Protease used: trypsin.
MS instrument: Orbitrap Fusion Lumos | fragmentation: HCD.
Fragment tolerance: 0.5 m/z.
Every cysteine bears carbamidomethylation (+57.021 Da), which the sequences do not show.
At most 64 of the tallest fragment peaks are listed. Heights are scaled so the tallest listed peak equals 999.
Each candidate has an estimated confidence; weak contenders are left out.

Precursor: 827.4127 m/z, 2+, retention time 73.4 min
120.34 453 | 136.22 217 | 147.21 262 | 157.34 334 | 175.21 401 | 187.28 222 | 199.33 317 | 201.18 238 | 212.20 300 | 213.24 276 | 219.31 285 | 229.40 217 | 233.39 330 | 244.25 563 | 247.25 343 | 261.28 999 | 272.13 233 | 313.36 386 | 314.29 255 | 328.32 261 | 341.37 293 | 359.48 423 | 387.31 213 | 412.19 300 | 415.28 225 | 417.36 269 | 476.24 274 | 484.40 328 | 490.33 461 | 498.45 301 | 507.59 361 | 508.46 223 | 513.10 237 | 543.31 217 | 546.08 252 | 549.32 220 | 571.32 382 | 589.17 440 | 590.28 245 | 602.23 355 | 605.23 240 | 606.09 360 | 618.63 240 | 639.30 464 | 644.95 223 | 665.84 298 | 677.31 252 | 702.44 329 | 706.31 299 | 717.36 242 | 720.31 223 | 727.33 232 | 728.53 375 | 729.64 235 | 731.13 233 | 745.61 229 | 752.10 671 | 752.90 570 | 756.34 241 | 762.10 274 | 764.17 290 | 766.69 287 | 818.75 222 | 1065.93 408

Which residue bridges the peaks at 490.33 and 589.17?
Delta = 98.84; match: valine (V) (residue mass 99.07).

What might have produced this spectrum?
{"GTAEMVLAELYVSDR": "99%"}

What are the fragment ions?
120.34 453 unassigned | 136.22 217 immonium Y | 147.21 262 unassigned | 157.34 334 unassigned | 175.21 401 y1 | 187.28 222 unassigned | 199.33 317 unassigned | 201.18 238 unassigned | 212.20 300 b3-H2O | 213.24 276 unassigned | 219.31 285 unassigned | 229.40 217 unassigned | 233.39 330 unassigned | 244.25 563 unassigned | 247.25 343 unassigned | 261.28 999 unassigned | 272.13 233 y2-H2O | 313.36 386 unassigned | 314.29 255 unassigned | 328.32 261 unassigned | 341.37 293 b4-H2O | 359.48 423 b4 | 387.31 213 unassigned | 412.19 300 unassigned | 415.28 225 unassigned | 417.36 269 unassigned | 476.24 274 y4 | 484.40 328 unassigned | 490.33 461 b5 | 498.45 301 unassigned | 507.59 361 unassigned | 508.46 223 unassigned | 513.10 237 unassigned | 543.31 217 unassigned | 546.08 252 unassigned | 549.32 220 unassigned | 571.32 382 b6-H2O | 589.17 440 b6 | 590.28 245 unassigned | 602.23 355 unassigned | 605.23 240 unassigned | 606.09 360 unassigned | 618.63 240 unassigned | 639.30 464 y5 | 644.95 223 unassigned | 665.84 298 unassigned | 677.31 252 unassigned | 702.44 329 b7 | 706.31 299 unassigned | 717.36 242 unassigned | 720.31 223 unassigned | 727.33 232 unassigned | 728.53 375 unassigned | 729.64 235 unassigned | 731.13 233 unassigned | 745.61 229 unassigned | 752.10 671 unassigned | 752.90 570 unassigned | 756.34 241 unassigned | 762.10 274 unassigned | 764.17 290 unassigned | 766.69 287 unassigned | 818.75 222 precursor-H2O++ | 1065.93 408 y9

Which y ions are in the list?
y1, y4, y5 and y9.

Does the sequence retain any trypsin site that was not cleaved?
None.

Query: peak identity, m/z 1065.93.
The identity of the m/z 1065.93 peak is y9: the last 9 residues (LAELYVSDR), charge 1+.